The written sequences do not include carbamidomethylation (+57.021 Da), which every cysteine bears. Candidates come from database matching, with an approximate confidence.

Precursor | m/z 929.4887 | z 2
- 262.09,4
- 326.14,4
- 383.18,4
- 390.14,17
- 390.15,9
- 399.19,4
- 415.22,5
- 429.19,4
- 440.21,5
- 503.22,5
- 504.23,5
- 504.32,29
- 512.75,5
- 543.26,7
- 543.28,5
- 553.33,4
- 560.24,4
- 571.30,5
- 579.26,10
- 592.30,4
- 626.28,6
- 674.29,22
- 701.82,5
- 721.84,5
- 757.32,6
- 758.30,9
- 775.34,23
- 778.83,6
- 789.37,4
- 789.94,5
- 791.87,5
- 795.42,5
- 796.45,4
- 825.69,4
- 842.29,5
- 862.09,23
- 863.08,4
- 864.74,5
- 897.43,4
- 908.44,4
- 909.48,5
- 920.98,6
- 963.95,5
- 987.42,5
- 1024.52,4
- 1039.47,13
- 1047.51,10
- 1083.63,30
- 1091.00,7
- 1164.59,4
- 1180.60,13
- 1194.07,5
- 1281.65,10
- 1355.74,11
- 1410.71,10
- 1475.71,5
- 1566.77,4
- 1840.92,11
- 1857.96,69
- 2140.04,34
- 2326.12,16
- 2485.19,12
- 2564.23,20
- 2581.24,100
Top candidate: NM[+15.9949]QLGNTPDLGISLLQK, high
Mods: oxidation on M2; Share of listed intensity explained: 31%; Bond coverage: 7 of 16; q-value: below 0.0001; Protein: Intersectin 2 (ITSN2, A0A3Q1M100); Location: 568-584; Precursor neutral mass: 1856.963 Da; Residues whose order the peaks leave open: N1-M2, P8-D9, L10-K17
Annotated peaks:
* 1083.63 = y10
* 1355.74 = y13
* 262.09 = b2
* 390.14 = b3
* 503.22 = b4
* 560.24 = b5
* 674.29 = b6
* 775.34 = b7
* 987.42 = b9
* 789.94 = y15-18^2+
* 757.32 = b7-18
* 758.30 = b7-17
* 1566.77 = b15-17
* 920.98 = prec-17^2+
* 1857.96 = prec
Probably co-isolated: TTPTGWTLDQCIQTGVDNPGHPFIK/3 at m/z 928.45, with y4 504.32, y8 909.48, y9 1024.52, y11 1180.60, y12 1281.65, y19 2140.04, y20 2326.12, y23 2581.24

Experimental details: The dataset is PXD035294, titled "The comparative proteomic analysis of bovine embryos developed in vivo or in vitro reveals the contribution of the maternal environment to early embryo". The sample derives from Bos taurus. The study compares the proteome of bovine embryos developed in vivo (recovered from superovulated, inseminated donors) with embryos produced in vitro, to assess the maternal contribution to early development. Pools of 4 grade-1 embryos at five stages (4-6 cell, 8-12 cell, morula, compact morula, blastocyst) were analysed by label-free quantitative nanoLC-MS/MS, with 3-4 pools per origin and stage. Enzyme: trypsin. Acquisition instrument: timsTOF.